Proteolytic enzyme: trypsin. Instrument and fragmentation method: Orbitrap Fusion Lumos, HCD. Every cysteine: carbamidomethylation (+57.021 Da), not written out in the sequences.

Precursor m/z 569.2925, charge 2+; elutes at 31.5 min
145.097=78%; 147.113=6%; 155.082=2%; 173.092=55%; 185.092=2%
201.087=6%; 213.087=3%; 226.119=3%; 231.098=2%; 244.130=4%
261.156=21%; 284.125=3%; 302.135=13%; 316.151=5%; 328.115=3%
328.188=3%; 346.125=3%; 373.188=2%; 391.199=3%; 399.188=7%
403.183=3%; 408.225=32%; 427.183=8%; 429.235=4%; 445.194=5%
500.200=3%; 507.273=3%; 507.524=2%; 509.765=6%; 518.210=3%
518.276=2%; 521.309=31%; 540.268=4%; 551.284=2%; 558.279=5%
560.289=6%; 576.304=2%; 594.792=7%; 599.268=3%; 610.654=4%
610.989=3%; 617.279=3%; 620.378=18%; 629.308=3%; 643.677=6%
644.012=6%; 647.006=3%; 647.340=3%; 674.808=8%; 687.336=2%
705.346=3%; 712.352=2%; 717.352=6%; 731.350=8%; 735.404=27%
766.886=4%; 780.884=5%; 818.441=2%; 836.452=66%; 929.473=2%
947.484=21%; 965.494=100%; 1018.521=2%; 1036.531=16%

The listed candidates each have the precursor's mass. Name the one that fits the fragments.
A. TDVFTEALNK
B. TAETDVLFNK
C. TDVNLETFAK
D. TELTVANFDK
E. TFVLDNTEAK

TAETDVLFNK, labeled B. b and y ions that find a matching peak: 4 for A, 14 for B, 3 for C, 3 for D and 3 for E.

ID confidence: 0.99
Annotation:
y8 965.494
a2 145.097
y7 836.452
b2 173.092
y3 408.225
y4 521.309
y6 735.404
y2 261.156
y8-H2O 947.484
y5 620.378
y9 1036.531
b3 302.135
y1 147.113
precursor-H2O++ 560.289
internal AE 201.087
y9-H2O++ 509.765
internal ETDV 445.194
internal TDV 316.151
internal TDVL 429.235
y2-NH3 244.130
b3-H2O 284.125
b5 518.210
internal ETD-H2O 328.115
y3-NH3 391.199
b5-H2O 500.200
internal ETD 346.125
internal ET-H2O 213.087
b6 617.279
internal DVL 328.188
b4 403.183
b6-H2O 599.268
internal ET 231.098
b2-H2O 155.082
b7-H2O 712.352
y7-H2O 818.441
y9-H2O 1018.521